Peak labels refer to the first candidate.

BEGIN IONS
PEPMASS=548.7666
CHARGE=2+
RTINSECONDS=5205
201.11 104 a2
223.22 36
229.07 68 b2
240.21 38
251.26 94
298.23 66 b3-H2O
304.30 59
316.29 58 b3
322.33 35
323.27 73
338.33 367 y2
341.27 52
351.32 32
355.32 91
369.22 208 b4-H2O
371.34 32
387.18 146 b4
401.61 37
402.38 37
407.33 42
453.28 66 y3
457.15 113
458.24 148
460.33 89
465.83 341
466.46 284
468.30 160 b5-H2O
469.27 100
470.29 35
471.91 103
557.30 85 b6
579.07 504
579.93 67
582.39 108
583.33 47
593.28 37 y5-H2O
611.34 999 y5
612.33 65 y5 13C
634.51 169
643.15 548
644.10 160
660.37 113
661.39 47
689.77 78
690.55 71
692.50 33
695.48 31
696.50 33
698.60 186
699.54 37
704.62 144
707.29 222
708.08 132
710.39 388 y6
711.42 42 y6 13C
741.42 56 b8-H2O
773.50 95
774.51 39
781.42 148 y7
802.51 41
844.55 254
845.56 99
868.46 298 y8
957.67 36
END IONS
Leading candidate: DLSAVASDYR (confident)
Cleavages seen: 7 of 9
Organism: Bdellovibrio bacteriovorus
Measured neutral mass: 1095.519 Da
Residues whose order the peaks leave open: D1-L2, Y9-R10

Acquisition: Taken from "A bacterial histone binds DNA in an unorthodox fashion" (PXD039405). Recorded for this sample: organism: Bdellovibrio bacteriovorus; material: cells; extract: sucrose gradient top fraction (soluble cytosolic proteins); method: LTQ Orbitrap Velos, CID, 120 min stepped gradient. The proteins had been digested by trypsin. Which fragmentation method? CID. Fragment masses are of low resolution, good to about 0.5 m/z.